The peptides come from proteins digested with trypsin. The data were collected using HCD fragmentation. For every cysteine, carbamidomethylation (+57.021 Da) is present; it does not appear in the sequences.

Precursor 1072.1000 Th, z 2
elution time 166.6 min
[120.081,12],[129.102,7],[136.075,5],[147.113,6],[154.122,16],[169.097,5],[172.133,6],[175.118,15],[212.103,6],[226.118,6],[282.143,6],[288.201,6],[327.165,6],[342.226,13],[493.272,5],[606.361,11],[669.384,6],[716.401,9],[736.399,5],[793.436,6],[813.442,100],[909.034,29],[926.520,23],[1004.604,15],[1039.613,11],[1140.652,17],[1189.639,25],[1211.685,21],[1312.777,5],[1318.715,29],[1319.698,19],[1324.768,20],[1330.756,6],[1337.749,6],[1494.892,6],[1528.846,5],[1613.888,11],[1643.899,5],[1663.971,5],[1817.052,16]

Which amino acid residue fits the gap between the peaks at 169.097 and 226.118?
Subtraction gives 57.021, which matches the residue mass of glycine (G) (57.021).

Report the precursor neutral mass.
Multiplying (m/z − 1.00728) by 2 gives a neutral mass of 2142.185 Da.

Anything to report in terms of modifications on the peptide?
No modifications to list.

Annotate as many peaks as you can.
[(175.118, "y1 +R"), (716.401, "y6"), (813.442, "y7 +P"), (926.520, "y8 +L"), (1039.613, "y9 +L"), (1140.652, "y10 +T"), (1211.685, "y11 +A"), (606.361, "y11++"), (1324.768, "y12 +L"), (1494.892, "y14 +GL"), (1817.052, "y18"), (909.034, "y18++"), (169.097, "b2 +PA"), (226.118, "b3 +G"), (327.165, "b4 +T"), (1330.756, "b15"), (1312.777, "b15-H2O"), (493.272, "internal-PGPAGL")]

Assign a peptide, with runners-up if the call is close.
PAGTPGPAGLLATLLPPLTETR (prob. 90%)

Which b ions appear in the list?
b2, b3, b4 and b15.